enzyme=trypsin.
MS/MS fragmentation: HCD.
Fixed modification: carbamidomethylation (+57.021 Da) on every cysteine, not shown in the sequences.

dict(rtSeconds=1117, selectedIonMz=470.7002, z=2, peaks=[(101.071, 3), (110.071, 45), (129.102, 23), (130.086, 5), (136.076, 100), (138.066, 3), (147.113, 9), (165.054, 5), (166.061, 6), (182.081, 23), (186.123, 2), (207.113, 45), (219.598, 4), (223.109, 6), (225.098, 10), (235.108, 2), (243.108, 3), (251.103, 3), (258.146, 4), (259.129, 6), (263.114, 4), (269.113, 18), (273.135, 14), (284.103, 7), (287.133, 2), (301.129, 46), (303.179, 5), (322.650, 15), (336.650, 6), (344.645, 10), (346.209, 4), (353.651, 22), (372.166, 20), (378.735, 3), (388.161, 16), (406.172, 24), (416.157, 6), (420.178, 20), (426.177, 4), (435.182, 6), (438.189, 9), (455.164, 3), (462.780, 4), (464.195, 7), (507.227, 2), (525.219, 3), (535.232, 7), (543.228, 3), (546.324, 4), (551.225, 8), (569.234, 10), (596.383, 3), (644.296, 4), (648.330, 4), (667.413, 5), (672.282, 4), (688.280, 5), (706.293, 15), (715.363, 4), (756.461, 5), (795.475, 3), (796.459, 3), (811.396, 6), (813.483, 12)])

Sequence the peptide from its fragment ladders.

For the precursor at m/z 470.7002 in charge state 2+, the neutral mass is 939.386 Da.

y series, C-terminal residue first, counted from water plus a proton (19.018):
y1 182.081: +163.063 = Y
y2 269.113: +87.032 = S
y3 406.172: +137.059 = H
y4 569.234: +163.062 = Y
y5 706.293: +137.059 = H
Difference between MH+ and the last y ion: 234.10 = maybe A + Y, or F + S, or H + P; order not shown

b series, N-terminal end first, starting from the mass of a proton (1.007):
b2 235.108: +234.101 = maybe A + Y, or F + S, or H + P; order not shown
b3 372.166: +137.058 = H
b4 535.232: +163.066 = Y
b5 672.282: +137.050 = H
MH+ less water exceeds the last b ion by 250.10, corresponding to maybe S + Y; order not shown

Result: [234.101 Da]HYHSY, incomplete where a mass is shown.

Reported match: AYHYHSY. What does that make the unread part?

234.101 = AY (calculated 234.100)
Peptide mass: 939.388 Da (calculated).

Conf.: 0.99
Peak identities: 136.08 (immonium Y), 301.13 (internal YH), 207.11 (a2), 110.07 (immonium H), 406.17 (y3), 182.08 (y1), 353.65 (y5++), 372.17 (b3), 269.11 (y2), 388.16 (y3-H2O), 706.29 (y5), 273.14 (internal YH-CO), 569.23 (y4), 344.65 (y5-H2O++), 225.10 (internal HS), 438.19 (internal HYH), 551.23 (y4-H2O), 464.20 (internal YHY), 535.23 (b4), 435.18 (y6++), 336.65 (b5++), 688.28 (y5-H2O), 644.30 (a5), 672.28 (b5), 426.18 (y6-H2O++), 525.22 (internal HYHS), 251.10 (y2-H2O), 235.11 (b2)